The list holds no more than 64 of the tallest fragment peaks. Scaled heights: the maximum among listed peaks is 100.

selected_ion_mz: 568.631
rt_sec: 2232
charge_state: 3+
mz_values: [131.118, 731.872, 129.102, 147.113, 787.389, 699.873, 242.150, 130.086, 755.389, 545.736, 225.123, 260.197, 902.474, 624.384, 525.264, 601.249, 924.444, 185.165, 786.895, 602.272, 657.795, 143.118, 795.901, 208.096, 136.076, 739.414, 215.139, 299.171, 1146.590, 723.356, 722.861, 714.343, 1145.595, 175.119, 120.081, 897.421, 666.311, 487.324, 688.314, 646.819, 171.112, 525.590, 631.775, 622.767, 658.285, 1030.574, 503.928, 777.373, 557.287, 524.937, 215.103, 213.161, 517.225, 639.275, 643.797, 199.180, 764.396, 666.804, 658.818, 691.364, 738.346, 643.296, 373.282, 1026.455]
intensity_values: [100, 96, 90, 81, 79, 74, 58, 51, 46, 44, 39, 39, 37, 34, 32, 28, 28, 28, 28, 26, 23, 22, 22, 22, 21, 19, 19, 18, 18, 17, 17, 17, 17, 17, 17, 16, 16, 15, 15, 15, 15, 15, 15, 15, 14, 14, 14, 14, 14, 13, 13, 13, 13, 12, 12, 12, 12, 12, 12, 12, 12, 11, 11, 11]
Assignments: 147.113: y1 +K, 260.197: y2 +L, 373.282: y3 +L, 487.324: y4 +N, 624.384: y5 +H, 739.414: y6 +D, 902.474: y7 +Y, 1030.574: y8 +K, 1145.595: y9 +D, 646.819: y10 2+ +M(+15.99), 731.872: y12 2+ +GL, 795.901: y13 2+ +Q, 242.150: b2 +IQ, 299.171: b3 +G, 666.311: b11 2+, 129.102: y1-H2O, 130.086: y1-NH3, 699.873: y12-CH4SO 2+, 723.356: y12-NH3 2+, 786.895: y13-H2O 2+, 787.389: y13-NH3 2+, 225.123: b2-NH3, 657.795: b11-NH3 2+, 143.118: internal-GL-CO, 171.112: internal-GL, 136.076: imm Y, 1146.590: y9 M+1
Match: IQGLM(+15.99)DKYDHNLLK
ID confidence: high, 99%
Alternatives: none in contention
Monoisotopic mass: 1702.8712 Da | Matched intensity: 57% | Backbone bonds with an ion: 13 of 13 | From protein: Fibrinogen C-terminal domain-containing protein (fga, A0A8C4DM08) | Species: Dicentrarchus labrax | Neutral mass: 1702.871 Da

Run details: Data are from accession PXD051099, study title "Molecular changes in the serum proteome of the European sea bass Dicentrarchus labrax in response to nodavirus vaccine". The specimen is from Dicentrarchus labrax. Sample details: material: blood serum. Digested with trypsin. The experiment used Orbitrap Exploris 480 as its mass spectrometer.